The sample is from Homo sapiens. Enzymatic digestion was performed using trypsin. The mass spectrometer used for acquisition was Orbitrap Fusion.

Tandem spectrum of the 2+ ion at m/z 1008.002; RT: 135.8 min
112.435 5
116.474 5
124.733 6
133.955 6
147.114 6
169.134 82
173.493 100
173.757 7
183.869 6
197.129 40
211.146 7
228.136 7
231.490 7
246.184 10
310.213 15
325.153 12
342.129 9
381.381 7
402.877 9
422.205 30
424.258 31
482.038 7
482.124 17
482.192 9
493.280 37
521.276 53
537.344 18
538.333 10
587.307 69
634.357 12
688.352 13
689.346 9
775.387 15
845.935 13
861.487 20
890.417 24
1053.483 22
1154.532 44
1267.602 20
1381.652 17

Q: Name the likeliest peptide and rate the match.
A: [-17.0265]-QNVPVINITYDSTPEDVK
ID confidence: confident

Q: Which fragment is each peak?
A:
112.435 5 none
116.474 5 none
124.733 6 none
133.955 6 none
147.114 6 y1
169.134 82 int(VP-CO)
173.493 100 none
173.757 7 none
183.869 6 none
197.129 40 int(VP)
211.146 7 none
228.136 7 int(IN)
231.490 7 none
246.184 10 y2
310.213 15 int(PVI)
325.153 12 b3
342.129 9 int(PED)
381.381 7 none
402.877 9 none
422.205 30 b4
424.258 31 int(PVIN)
482.038 7 none
482.124 17 none
482.192 9 none
493.280 37 a5
521.276 53 b5
537.344 18 int(PVINI)
538.333 10 none
587.307 69 y5
634.357 12 b6
688.352 13 y6
689.346 9 none
775.387 15 y7
845.935 13 y15++
861.487 20 b8
890.417 24 y8
1053.483 22 y9
1154.532 44 y10
1267.602 20 y11
1381.652 17 y12

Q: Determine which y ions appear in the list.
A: y1, y2, y5, y6, y7, y8, y9, y10, y11, y12 and y15.

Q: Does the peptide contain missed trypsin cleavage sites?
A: No missed cleavages.

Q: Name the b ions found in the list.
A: b3, b4, b5, b6 and b8.

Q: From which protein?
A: Epidermal growth factor receptor kinase substrate 8 (EPS8, Q12929), residues 714 to 731.